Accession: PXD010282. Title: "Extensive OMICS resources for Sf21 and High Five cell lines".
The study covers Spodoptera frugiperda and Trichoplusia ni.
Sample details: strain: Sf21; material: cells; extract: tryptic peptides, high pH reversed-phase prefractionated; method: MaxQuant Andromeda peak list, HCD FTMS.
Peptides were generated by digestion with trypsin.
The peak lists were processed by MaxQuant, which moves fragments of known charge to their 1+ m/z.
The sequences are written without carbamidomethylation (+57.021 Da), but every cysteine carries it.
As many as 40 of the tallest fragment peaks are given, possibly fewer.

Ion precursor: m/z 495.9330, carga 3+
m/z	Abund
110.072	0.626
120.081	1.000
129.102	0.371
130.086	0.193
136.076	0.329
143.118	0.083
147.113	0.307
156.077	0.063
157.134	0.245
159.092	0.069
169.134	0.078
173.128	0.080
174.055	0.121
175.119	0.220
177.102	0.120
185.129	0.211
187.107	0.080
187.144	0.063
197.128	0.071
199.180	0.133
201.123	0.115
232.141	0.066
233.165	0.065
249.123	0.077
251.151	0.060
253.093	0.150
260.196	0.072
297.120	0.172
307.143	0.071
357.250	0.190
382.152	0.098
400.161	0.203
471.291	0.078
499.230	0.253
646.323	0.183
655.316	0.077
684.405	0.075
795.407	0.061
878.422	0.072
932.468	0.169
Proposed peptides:
- HDFVVGFNVNPLK (99%)
Modifications: none
Formula: C70H104N18O18
Calculated monoisotopic mass: 1484.7776 Da
Bond coverage: 9 of 12
Precursor neutral mass: 1484.777 Da
Residues the ladder does not order: H1-D2, V5-G6, N8-V9
Annotation: 110.072: H immonium, 120.081: F immonium, 129.102: y1-18, 130.086: y1-17, 147.113: y1, 253.093: b2, 260.196: y2, 357.250: y3, 382.152: b3-18, 400.161: b3, 471.291: y4, 499.230: b4, 655.316: b6, 684.405: y6